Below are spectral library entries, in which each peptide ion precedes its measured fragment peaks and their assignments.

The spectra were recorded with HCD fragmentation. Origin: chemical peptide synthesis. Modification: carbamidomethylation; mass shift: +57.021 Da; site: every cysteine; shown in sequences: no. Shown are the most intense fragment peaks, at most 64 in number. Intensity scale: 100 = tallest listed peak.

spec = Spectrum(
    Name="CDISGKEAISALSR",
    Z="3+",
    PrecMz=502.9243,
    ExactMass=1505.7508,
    peak_list=[(120.081, 6), (129.102, 28), (130.087, 5), (133.043, 14, "a1"), (136.076, 8), (147.113, 12), (159.077, 6, "internal SA"), (159.113, 7), (171.076, 4), (173.128, 12, "internal IS-CO"), (175.119, 10, "y1"), (185.056, 12), (186.124, 8, "internal GK"), (187.071, 7), (199.072, 5), (201.123, 17, "internal IS"), (215.138, 6), (225.123, 8), (229.118, 4, "internal DI"), (230.059, 13), (243.133, 12), (244.165, 10), (245.124, 5, "y2-NH3"), (248.070, 5, "a2"), (259.038, 5), (260.197, 9), (262.151, 8, "y2"), (273.155, 5, "internal SGK"), (276.065, 40, "b2"), (312.181, 6), (359.188, 4), (361.152, 7, "a3"), (375.235, 20, "y3"), (389.148, 12, "b3"), (402.197, 6, "internal SGKE"), (415.730, 5), (431.194, 7, "b8++"), (441.220, 10), (446.273, 23, "y4"), (469.278, 5), (470.279, 5), (473.236, 9), (487.785, 7, "y9++"), (515.290, 6, "y5-H2O"), (516.293, 11, "y10++"), (533.304, 100, "y5"), (540.315, 6), (554.303, 12), (559.811, 26, "y11++"), (586.321, 9), (616.355, 16, "y12++"), (618.384, 5), (624.388, 4), (646.388, 25, "y6"), (659.903, 6), (673.867, 10, "y13++"), (717.433, 23), (718.373, 8), (719.436, 13), (723.455, 9), (724.453, 11), (830.452, 8), (846.470, 20, "y8"), (861.376, 15, "b8")]
)
Certainty: very high, 99%

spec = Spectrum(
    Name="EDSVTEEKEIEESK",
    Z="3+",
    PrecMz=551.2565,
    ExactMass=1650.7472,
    peak_list=[(129.102, 2, "y1-H2O"), (147.113, 1, "y1"), (159.113, 4, "internal SV-CO"), (181.061, 1), (187.108, 1, "internal SV"), (199.071, 3), (217.082, 2, "a2"), (227.066, 4, "b2-H2O"), (231.098, 2, "internal TE"), (234.145, 6, "y2"), (245.077, 2, "b2"), (286.104, 1), (314.098, 3, "b3-H2O"), (349.151, 1), (360.140, 1, "internal TEE"), (363.188, 2, "y3"), (367.161, 13), (385.172, 10), (395.156, 4), (413.167, 4, "b4-H2O"), (431.730, 2, "y7++"), (463.896, 2), (469.900, 1, "y12+++"), (474.219, 1, "y4-H2O"), (487.246, 4, "y8-H2O++"), (488.238, 1, "internal TEEK"), (492.230, 6, "y4"), (496.262, 6), (496.752, 2), (514.214, 4, "b5-H2O"), (523.265, 1), (533.246, 2), (539.250, 4), (542.763, 1), (560.772, 11, "y9++"), (584.281, 2), (602.291, 7, "y10-H2O++"), (605.315, 4, "y5"), (611.296, 100, "y10++"), (617.278, 1), (651.826, 1, "y11-H2O++"), (660.830, 11, "y11++"), (695.341, 2, "y12-H2O++"), (704.347, 20, "y12++"), (716.361, 1), (734.356, 4, "y6"), (761.860, 5, "y13++"), (862.451, 1, "y7"), (988.448, 1), (991.495, 1, "y8"), (1029.436, 2, "b9-H2O")]
)
Certainty: very high, 99%

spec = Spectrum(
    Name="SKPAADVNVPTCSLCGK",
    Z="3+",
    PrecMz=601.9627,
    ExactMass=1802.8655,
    peak_list=[(129.102, 82, "y1-H2O"), (133.043, 10, "immonium C(cam)"), (141.102, 10, "internal PA-CO"), (147.113, 11, "y1"), (169.097, 19, "internal PA"), (169.134, 25, "internal VP-CO"), (171.113, 23), (181.097, 5), (186.124, 12, "y2-H2O"), (187.108, 7, "y2-NH3"), (197.129, 19, "internal VP"), (198.123, 9, "b2-H2O"), (199.108, 16, "b2-NH3"), (201.123, 12, "internal SL"), (204.134, 17, "y2"), (214.119, 12, "internal VN"), (216.134, 25, "b2"), (240.134, 21, "internal PAA"), (258.145, 5), (309.155, 6), (329.146, 8, "internal DVN"), (337.150, 10), (341.129, 12, "internal PTC-H2O"), (343.143, 9, "internal CSL-H2O"), (346.156, 6, "y3-H2O"), (355.161, 88, "internal PAAD"), (359.141, 9, "internal PTC"), (361.153, 9, "internal CSL"), (364.165, 68, "y3"), (426.238, 13), (428.159, 10), (436.218, 6), (444.191, 5), (446.170, 15, "internal PTCS"), (454.231, 30, "internal PAADV"), (455.241, 6), (461.710, 42, "y8++"), (477.250, 23, "y4"), (523.247, 6), (523.773, 6), (531.260, 10), (541.245, 10), (551.246, 17), (552.266, 7), (559.258, 8, "y10-H2O++"), (564.281, 35, "y5"), (568.273, 47, "internal PAADVN"), (570.288, 38, "b6"), (624.331, 11), (651.345, 6, "b7-H2O"), (667.341, 17), (669.357, 26, "b7"), (724.311, 44, "y6"), (748.369, 5), (751.345, 14), (766.375, 11, "b8-NH3"), (783.400, 52, "b8"), (807.342, 6, "y7-H2O"), (825.360, 46, "y7"), (835.345, 24), (850.415, 24, "y16-NH3++"), (882.468, 8, "b9"), (904.403, 16, "y8-H2O"), (922.413, 100, "y8")]
)
Certainty: very high, 99%

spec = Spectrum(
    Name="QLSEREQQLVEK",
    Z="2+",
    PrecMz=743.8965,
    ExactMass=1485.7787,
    peak_list=[(129.102, 2, "y1-H2O"), (130.086, 1, "y1-NH3"), (147.113, 4, "y1"), (214.155, 1, "a2"), (240.134, 1), (242.150, 2, "b2"), (258.144, 4, "y2-H2O"), (276.155, 10, "y2"), (375.224, 5, "y3"), (488.308, 2, "y4"), (491.242, 1, "b8-H2O++"), (491.734, 1, "b8-NH3++"), (500.247, 4, "b8++"), (502.213, 2), (503.225, 4), (542.791, 2), (547.783, 2, "b9-H2O++"), (548.277, 2, "b9-NH3++"), (556.788, 8, "b9++"), (592.326, 1), (597.317, 2, "b10-H2O++"), (606.323, 3, "b10++"), (612.281, 2), (616.366, 1, "y5"), (623.326, 2, "y10++"), (630.292, 4), (661.838, 2, "b11-H2O++"), (662.338, 2, "b11-H2O++ M+1"), (670.844, 4, "b11++"), (679.865, 1, "y11++"), (725.367, 2), (725.886, 2), (726.382, 3), (734.891, 53, "parent-H2O++"), (735.387, 100, "parent-NH3++"), (871.427, 1, "b7"), (999.487, 2, "b8"), (1029.569, 1, "y8"), (1095.547, 1, "b9-NH3"), (1112.570, 5, "b9"), (1183.649, 1, "a10"), (1194.612, 2, "b10-NH3"), (1211.638, 12, "b10"), (1245.637, 2, "y10"), (1340.679, 5, "b11")]
)
Certainty: very high, 99%